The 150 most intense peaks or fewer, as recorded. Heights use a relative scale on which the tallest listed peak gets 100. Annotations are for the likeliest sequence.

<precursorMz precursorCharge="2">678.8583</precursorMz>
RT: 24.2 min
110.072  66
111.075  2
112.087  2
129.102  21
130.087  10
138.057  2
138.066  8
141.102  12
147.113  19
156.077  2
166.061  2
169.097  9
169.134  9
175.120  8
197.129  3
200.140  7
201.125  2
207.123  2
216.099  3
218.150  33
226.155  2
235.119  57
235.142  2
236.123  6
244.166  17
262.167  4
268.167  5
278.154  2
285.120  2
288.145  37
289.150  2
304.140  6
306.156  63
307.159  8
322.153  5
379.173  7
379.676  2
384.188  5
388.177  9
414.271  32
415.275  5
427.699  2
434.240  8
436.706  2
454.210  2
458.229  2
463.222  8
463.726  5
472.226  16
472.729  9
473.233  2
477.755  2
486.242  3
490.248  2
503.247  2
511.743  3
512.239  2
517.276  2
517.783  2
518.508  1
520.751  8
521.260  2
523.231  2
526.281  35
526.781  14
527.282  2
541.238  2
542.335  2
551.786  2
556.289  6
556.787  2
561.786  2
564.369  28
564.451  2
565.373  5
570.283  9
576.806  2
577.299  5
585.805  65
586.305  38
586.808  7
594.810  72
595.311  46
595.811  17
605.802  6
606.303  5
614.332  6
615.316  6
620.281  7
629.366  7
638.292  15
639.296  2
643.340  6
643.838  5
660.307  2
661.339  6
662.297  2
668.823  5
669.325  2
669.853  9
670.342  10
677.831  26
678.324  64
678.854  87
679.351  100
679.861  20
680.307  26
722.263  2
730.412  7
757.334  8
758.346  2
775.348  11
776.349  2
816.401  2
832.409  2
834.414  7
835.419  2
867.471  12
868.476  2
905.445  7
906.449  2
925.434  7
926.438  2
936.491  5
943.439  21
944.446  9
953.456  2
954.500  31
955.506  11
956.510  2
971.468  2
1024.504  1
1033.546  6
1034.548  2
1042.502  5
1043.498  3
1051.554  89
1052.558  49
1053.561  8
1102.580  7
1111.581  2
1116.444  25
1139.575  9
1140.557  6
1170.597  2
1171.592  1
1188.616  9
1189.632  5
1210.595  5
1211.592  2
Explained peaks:
| m/z | ion |
|---|---|
| 147.113 | y1 |
| 218.150 | y2 |
| 414.271 | y4 |
| 542.335 | y5 |
| 629.366 | y6 |
| 730.412 | y7 |
| 867.471 | y8 |
| 434.240 | y8^2 |
| 954.500 | y9 |
| 477.755 | y9^2 |
| 1051.554 | y10 |
| 526.281 | y10^2 |
| 1188.616 | y11 |
| 594.810 | y11^2 |
| 643.340 | y12^2 |
| 169.097 | b2 |
| 306.156 | b3 |
| 490.248 | b5 |
| 943.439 | b9 |
| 472.226 | b9^2 |
| 520.751 | b10^2 |
| 1139.575 | b11 |
| 570.283 | b11^2 |
| 1210.595 | b12 |
| 605.802 | b12^2 |
| 129.102 | y1-H2O |
| 130.087 | y1-NH3 |
| 200.140 | y2-H2O |
| 201.125 | y2-NH3 |
| 936.491 | y9-H2O |
| 1033.546 | y10-H2O |
| 517.276 | y10-H2O^2 |
| 1170.597 | y11-H2O |
| 585.805 | y11-H2O^2 |
| 288.145 | b3-H2O |
| 925.434 | b9-H2O |
| 463.222 | b9-H2O^2 |
| 511.743 | b10-H2O^2 |
| 141.102 | a2 |
| 669.853 | precursor-H2O^2 |
| 670.342 | precursor-NH3^2 |
| 678.854 | precursor^2 |
| 169.134 | internal PV-CO |
| 197.129 | internal PV |
| 207.123 | internal PH-CO |
| 216.099 | internal SQ |
| 235.119 | internal PH |
| 268.167 | internal PVA |
| 304.140 | internal HPS-H2O |
| 322.153 | internal HPS |
| 638.292 | internal PSHTSQ |
| 110.072 | imm(H) |
| 111.075 | imm(H) M+1 |
| 236.123 | internal PH M+1 |
| 289.150 | b3-H2O M+1 |
| 307.159 | b3 M+1 |
| 415.275 | y4 M+1 |
| 463.726 | b9-H2O^2 M+1 |
| 472.729 | b9^2 M+1 |
| 473.233 | b9^2 M+2 |
| 517.783 | y10-H2O^2 M+1 |
| 526.781 | y10^2 M+1 |
| 527.282 | y10^2 M+2 |
| 586.305 | y11-H2O^2 M+1 |
| 586.808 | y11-H2O^2 M+2 |
| 595.311 | y11^2 M+1 |
| 595.811 | y11^2 M+2 |
| 606.303 | b12^2 M+1 |
| 639.296 | internal PSHTSQ M+1 |
| 643.838 | y12^2 M+1 |
| 679.351 | precursor^2 M+1 |
| 868.476 | y8 M+1 |
| 926.438 | b9-H2O M+1 |
| 944.446 | b9 M+1 |
| 955.506 | y9 M+1 |
| 956.510 | y9 M+2 |
| 1034.548 | y10-H2O M+1 |
| 1052.558 | y10 M+1 |
| 1053.561 | y10 M+2 |
| 1171.592 | y11-H2O M+1 |
| 1211.592 | b12 M+1 |
Possible peptides:
#1 APHPSHTSQPVAK	99%
Chemical formula: C59H93N19O18; Theoretical neutral mass: 1355.6946 Da; Organism: Homo sapiens; Order taken from the database: none

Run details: The sample analysed here came from Homo sapiens. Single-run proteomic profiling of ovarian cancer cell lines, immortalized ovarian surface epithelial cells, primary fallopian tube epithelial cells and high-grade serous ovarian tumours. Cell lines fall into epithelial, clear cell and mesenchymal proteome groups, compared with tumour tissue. Conditions of this sample: material: cell line; strain: KURAMOCHI. Enzyme: trypsin. MS/MS fragmentation: HCD.